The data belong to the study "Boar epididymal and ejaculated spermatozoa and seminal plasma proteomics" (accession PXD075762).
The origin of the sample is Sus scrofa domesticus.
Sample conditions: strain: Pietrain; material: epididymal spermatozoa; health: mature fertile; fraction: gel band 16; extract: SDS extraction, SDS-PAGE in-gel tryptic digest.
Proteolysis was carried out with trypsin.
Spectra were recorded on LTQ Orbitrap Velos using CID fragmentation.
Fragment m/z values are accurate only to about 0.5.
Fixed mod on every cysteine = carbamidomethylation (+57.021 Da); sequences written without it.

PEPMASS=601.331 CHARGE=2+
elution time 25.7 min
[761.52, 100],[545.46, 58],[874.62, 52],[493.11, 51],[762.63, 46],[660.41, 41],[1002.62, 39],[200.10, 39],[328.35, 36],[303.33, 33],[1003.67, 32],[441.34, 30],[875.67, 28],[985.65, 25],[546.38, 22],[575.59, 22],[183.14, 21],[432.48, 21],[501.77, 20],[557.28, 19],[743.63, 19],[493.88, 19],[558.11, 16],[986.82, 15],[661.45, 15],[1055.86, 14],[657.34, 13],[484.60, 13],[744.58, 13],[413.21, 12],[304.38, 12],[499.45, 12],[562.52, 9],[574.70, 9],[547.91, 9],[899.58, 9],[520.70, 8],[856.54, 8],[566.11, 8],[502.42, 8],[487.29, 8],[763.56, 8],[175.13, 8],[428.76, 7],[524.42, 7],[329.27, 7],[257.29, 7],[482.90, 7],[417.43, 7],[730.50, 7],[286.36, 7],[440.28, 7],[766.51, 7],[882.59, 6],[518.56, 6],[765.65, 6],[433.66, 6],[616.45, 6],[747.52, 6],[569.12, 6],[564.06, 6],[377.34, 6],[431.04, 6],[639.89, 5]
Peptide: AQQLTDLERK - confident
Modified residues: none | Elemental formula: C50H88N16O18 | Calculated mass: 1200.6463 Da | Share of listed intensity explained: 62% | Bonds covered: 8 of 9 | Protein: Leucine zipper protein 2 (LUZP2, A0A8D0WZU1) | Location: 175-184 | Protein's organism: Sus scrofa | Neutral mass: 1200.647 Da
Peak annotations:
ion	m/z
b_2-NH3	183.14
b_2	200.10
y_2-NH3	286.36
y_2	303.33
b_3	328.35
y_3	432.48
y_3 isotope	433.66
b_4	441.34
b_5-H2O	524.42
y_4	545.46
y_4 isotope	546.38
y_9++	566.11
b_6	657.34
y_5	660.41
y_5 isotope	661.45
y_6	761.52
y_6 isotope	762.63
y_7	874.62
y_7 isotope	875.67
b_8-NH3	882.59
b_8	899.58
y_8-NH3	985.65
y_8-NH3 isotope	986.82
y_8	1002.62
y_8 isotope	1003.67